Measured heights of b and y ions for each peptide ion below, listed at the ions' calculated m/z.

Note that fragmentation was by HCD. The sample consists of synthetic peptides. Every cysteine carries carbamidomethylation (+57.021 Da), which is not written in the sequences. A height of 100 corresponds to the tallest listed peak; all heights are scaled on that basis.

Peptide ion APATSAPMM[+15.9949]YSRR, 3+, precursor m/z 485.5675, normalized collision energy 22
169.097  19 b(2); 175.119  2 y(1); 240.134  7 b(3); 341.182  3 b(4); 478.726  4 y(7)^2;
514.244  4 y(8)^2; 557.760  24 y(9)^2; 581.315  1 y(4); 608.284  42 y(10)^2; 643.803  100 y(11)^2;
692.329  13 y(12)^2; 728.351  1 y(5)

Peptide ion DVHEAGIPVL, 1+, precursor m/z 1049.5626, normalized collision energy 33
231.170  1 y(2); 328.223  7 y(3); 352.162  37 b(3); 441.307  1 y(4); 481.204  41 b(4);
552.241  24 b(5); 609.263  100 b(6); 722.347  32 b(7); 819.400  1 b(8); 835.467  1 y(8);
918.468  1 b(9)

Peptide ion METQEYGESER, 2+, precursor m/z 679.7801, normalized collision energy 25
175.119  8 y(1); 261.090  81 b(2); 304.162  3 y(2); 362.138  26 b(3); 391.194  23 y(3);
490.197  12 b(4); 499.215  2 y(8)^2; 520.236  9 y(4); 549.739  54 y(9)^2; 577.258  79 y(5);
614.260  5 y(10)^2; 619.239  24 b(5); 740.321  100 y(6); 782.303  8 b(6); 869.364  95 y(7);
968.367  3 b(8); 997.422  43 y(8); 1098.470  91 y(9); 1227.512  15 y(10)

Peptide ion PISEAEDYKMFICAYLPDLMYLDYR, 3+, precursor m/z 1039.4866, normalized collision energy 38
175.119  21 y(1); 211.144  22 b(2); 298.176  12 b(3); 338.182  100 y(2); 427.219  10 b(4);
453.209  4 y(3); 498.256  5 b(5); 566.293  5 y(4); 627.298  8 b(6); 729.357  10 y(5);
742.325  11 b(7); 860.397  7 y(6); 905.389  6 b(8); 973.481  27 y(7); 1088.508  7 y(8);
1185.561  46 y(9); 1298.645  7 y(10); 1461.708  7 y(11); 1532.745  3 y(12); 1692.776  4 y(13)

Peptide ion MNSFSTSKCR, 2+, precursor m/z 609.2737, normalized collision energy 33
175.119  10 y(1); 246.091  34 b(2); 333.123  28 b(3); 335.150  7 y(2); 369.682  8 y(6)^2;
443.216  8 y(7)^2; 463.245  10 y(3); 486.732  32 y(8)^2; 543.753  25 y(9)^2; 550.277  19 y(4);
651.324  29 y(5); 738.356  100 y(6); 885.425  34 y(7); 972.457  45 y(8); 1086.500  13 y(9)